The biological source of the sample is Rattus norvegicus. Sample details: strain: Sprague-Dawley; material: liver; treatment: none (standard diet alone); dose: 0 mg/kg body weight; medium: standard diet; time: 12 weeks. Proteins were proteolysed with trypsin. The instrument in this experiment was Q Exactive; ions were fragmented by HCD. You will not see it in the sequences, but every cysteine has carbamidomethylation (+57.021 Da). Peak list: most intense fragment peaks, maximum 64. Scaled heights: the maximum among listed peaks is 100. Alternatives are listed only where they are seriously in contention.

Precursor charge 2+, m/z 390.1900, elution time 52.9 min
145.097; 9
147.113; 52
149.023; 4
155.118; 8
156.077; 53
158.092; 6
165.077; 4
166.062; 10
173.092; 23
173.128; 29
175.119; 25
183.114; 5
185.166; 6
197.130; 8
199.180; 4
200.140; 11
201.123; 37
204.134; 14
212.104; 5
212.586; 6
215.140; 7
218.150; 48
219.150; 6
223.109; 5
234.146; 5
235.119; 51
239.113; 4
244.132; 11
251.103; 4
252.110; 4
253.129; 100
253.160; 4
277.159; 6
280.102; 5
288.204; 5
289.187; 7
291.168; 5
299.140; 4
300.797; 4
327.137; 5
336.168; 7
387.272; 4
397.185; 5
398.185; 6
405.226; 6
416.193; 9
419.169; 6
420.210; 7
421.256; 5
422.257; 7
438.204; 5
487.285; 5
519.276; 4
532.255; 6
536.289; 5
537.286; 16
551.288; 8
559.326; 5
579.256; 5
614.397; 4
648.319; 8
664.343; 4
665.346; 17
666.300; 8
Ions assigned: 147.113: y1 | 234.146: y2 | 579.256: y5 | 201.123: b2 | 183.114: b2-H2O | 173.128: a2
Proposed peptide: LSGQCSK (0.60)